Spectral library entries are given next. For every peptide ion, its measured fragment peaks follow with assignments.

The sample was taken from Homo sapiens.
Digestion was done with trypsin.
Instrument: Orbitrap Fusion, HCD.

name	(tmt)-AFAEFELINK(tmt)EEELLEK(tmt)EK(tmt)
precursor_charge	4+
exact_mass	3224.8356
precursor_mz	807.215
Ion m/z|relative abundance %|Annotation
120.081|11|imm F
173.458|49|
230.096|8|
230.170|39|whole tag
258.091|16|
301.207|10|b1
353.182|13|
376.276|28|y1
431.792|16|y3^2+
543.304|8|
562.357|15|
588.319|17|
619.298|9|
640.353|8|
648.359|12|b4
673.410|19|
683.394|8|
693.415|8|
701.404|98|
709.423|19|
730.442|10|y12^3+
738.440|9|y8^2+
747.724|13|
755.457|90|
763.397|8|
768.131|13|y13^3+
780.463|22|
789.456|8|
792.710|8|
795.426|9|b5
796.450|9|
798.457|7|
802.715|20|precursor-H2O^4+
802.962|48|y9^2+
803.214|42|
811.475|13|b10^2+
836.451|9|
843.414|8|
853.434|39|
860.169|8|y15^3+
867.460|11|
876.481|12|
900.929|9|
907.849|10|b17^3+
924.466|18|b6
927.203|9|
950.862|8|b18^3+
951.532|17|
966.546|14|
975.887|15|y18^3+
999.566|21|
1005.033|11|b13^2+
1018.571|28|
1023.249|30|
1023.579|100|
1037.550|15|b7
1038.620|15|y11^2+
1039.106|16|
1053.578|31|
1061.643|20|
1118.609|12|
1182.642|8|b16^2+
1311.677|9|
1318.720|8|
$$$$
Estimated probability: 0.99

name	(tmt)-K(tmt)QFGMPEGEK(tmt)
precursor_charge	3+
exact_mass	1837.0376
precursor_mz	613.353
Ion m/z|relative abundance %|Annotation
110.071|27|
120.065|6|
160.042|9|
173.460|32|
175.119|10|
227.103|6|
230.170|47|whole tag
248.181|47|
276.018|61|
294.028|13|
343.254|6|
344.249|7|
358.247|11|b2^2+
376.275|23|y1
394.721|20|y5^2+
417.783|16|
431.781|13|b3^2+
437.271|8|
446.294|6|
460.292|50|b4^2+
471.231|5|
491.315|7|
511.313|6|
511.815|44|
525.812|51|b5^2+
527.796|7|
549.323|13|
555.816|6|
562.340|34|y3
577.682|14|
580.879|11|
587.428|6|b1
591.664|9|
604.357|10|
607.352|8|precursor-H2O^3+
607.683|12|precursor-NH3^3+
608.331|7|
609.832|9|
634.348|6|
638.859|12|b7^2+
691.383|19|y4
703.054|6|
703.396|8|
731.888|6|b9^2+
734.390|8|
740.901|9|
788.436|82|y5
804.948|7|
805.442|9|
832.452|9|
840.465|51|
840.964|100|
919.473|7|y6
919.575|13|b4
976.499|15|y7
1022.624|13|a5
1050.623|21|b5
1066.537|7|
1067.547|10|
1069.527|9|
1070.550|9|
1123.562|8|y8
1521.791|6|
1523.788|6|
$$$$
Estimated probability: 0.99

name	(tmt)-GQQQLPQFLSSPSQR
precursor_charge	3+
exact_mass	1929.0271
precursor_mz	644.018
Ion m/z|relative abundance %|Annotation
101.071|11|imm Q
110.071|12|
115.086|13|
120.081|16|imm F
136.076|33|
173.452|12|
173.462|28|
175.119|22|y1
226.119|39|internal-PQ
230.170|43|whole tag
248.181|26|
272.158|17|
280.671|16|
336.186|10|
343.254|8|
373.187|16|y3-NH3
376.275|55|
415.250|21|b2
432.278|8|
435.747|11|
463.308|49|
470.235|8|y4-NH3
476.307|18|
485.328|9|
487.263|22|y4
489.359|9|
515.305|10|
534.343|10|
543.308|32|b3
573.797|8|y10^2+
574.296|26|y5
576.391|26|
589.392|10|
614.372|21|
615.858|12|
661.326|59|y6
668.328|8|
671.367|100|b4
689.324|15|
703.341|16|
703.433|18|
705.435|21|
716.854|33|
743.417|8|
756.459|19|a5
771.460|8|
774.410|38|y7
784.452|84|b5
798.385|13|
799.452|24|
802.403|8|
807.115|8|
816.423|13|
833.495|19|
870.488|37|
921.479|53|y8
948.517|16|
981.518|8|
1009.565|13|b7
1032.521|8|
1049.534|10|y9
1128.603|8|
1129.614|12|
1146.591|83|y10
$$$$
Estimated probability: 0.99

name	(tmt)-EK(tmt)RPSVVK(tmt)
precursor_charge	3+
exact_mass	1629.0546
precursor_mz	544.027
Ion m/z|relative abundance %|Annotation
110.071|2|
136.004|2|
155.126|2|
173.454|7|
173.464|4|
230.170|14|whole tag
248.181|2|
359.212|5|b1
376.275|8|y1
415.778|10|
424.623|25|y7^3+
436.288|3|
436.789|15|b3^2+
471.313|3|
475.344|3|y2
485.733|2|
486.983|2|
487.279|2|
491.652|3|
492.321|3|
492.654|4|
495.239|3|
517.777|2|
520.332|4|
520.666|4|
521.791|5|
524.014|3|
526.785|3|
529.681|2|
530.020|9|
534.022|3|
535.296|4|
535.789|6|
538.018|14|precursor-H2O^3+
538.351|83|precursor-NH3^3+
558.370|2|
564.368|2|
595.322|3|
600.367|2|
613.906|2|
628.398|3|
629.386|2|
636.432|9|y7^2+
636.907|4|
637.402|5|
700.954|8|
727.958|6|
728.459|13|
729.464|15|
735.970|2|
736.472|30|
736.973|91|
737.473|95|
737.976|100|
751.478|2|
751.974|4|
752.977|4|
758.497|23|y5
815.448|2|
930.475|2|
1315.807|3|
1317.814|3|
1319.832|2|
1321.828|3|
$$$$
Estimated probability: 0.95

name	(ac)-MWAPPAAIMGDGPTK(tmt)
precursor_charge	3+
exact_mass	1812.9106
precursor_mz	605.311
Ion m/z|relative abundance %|Annotation
104.053|13|imm M
120.081|6|
141.102|7|internal-AP-CO
146.063|5|a1
159.092|100|imm W
169.097|12|internal-AP
173.456|16|
187.087|20|
204.079|7|
230.170|15|whole tag
240.134|15|internal-PAA
243.080|5|
266.150|15|internal-APP
287.692|17|y3^2+
307.197|5|y4-H2O^2+
309.192|7|
325.223|5|
337.187|39|internal-APPA
353.218|7|internal-PAAI
359.212|5|
360.137|36|b2
365.717|8|
367.142|5|
376.275|40|y1
395.136|7|
422.276|14|
431.174|9|b3
450.271|31|internal-PPAAI
477.323|27|y2
487.309|5|
489.361|10|
504.334|8|
530.351|5|
574.376|36|y3
581.312|11|internal-PPAAIM
631.398|54|y4
633.368|8|
634.363|7|
640.421|5|
652.339|8|
683.376|11|y12-H2O^2+
692.380|51|y12^2+
707.393|6|
713.417|5|
730.429|15|
733.412|7|
746.424|14|y5
753.360|16|
785.436|10|y6-H2O
803.447|38|y6
820.351|6|
821.355|7|
872.433|9|
892.390|6|
902.515|11|
916.475|8|y7-H2O
934.485|27|y7
1039.458|8|
1047.570|9|y8
1118.611|5|y9
1169.546|6|
1170.552|73|
1189.646|5|y10
1286.699|5|y11
$$$$
Estimated probability: 0.99

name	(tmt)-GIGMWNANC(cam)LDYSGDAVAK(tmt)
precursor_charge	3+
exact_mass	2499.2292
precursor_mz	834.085
Ion m/z|relative abundance %|Annotation
120.081|13|
133.043|10|imm C(cam)
136.076|23|imm Y
159.091|6|imm W
173.456|18|
175.118|5|
230.170|24|whole tag
246.127|4|
248.180|17|
251.103|7|internal-YS
275.081|8|internal-NC(cam)
279.097|4|internal-DY
301.129|5|internal-WN
376.275|51|y1
389.148|12|internal-C(cam)LD
390.201|4|
400.275|11|b2
444.734|8|
447.313|100|y2
457.298|8|b3
480.251|9|
503.192|6|internal-NC(cam)LD
537.274|5|
539.337|8|
546.382|44|y3
560.341|8|a4
571.786|7|
588.338|49|b4
609.875|12|
610.376|13|
616.294|5|
617.290|23|
617.419|28|y4
687.334|9|
707.435|5|
722.837|6|
732.445|16|y5
746.423|9|a5
748.954|5|
774.418|29|b5
788.464|5|
789.467|36|y6
800.416|11|
814.404|8|
876.500|43|y7
888.461|38|b6
927.485|4|
947.486|5|
959.497|38|b7
1009.524|5|
1039.563|18|y8
1056.520|5|b8-NH3
1057.060|28|
1073.540|31|b8
1136.578|5|y9-H2O
1142.572|7|
1154.589|20|y9
1205.574|6|a9
1233.572|12|b9
1267.677|7|y10
1279.654|5|
1346.654|9|b10
1444.650|6|b11-NH3
1461.676|27|b11
$$$$
Estimated probability: 0.99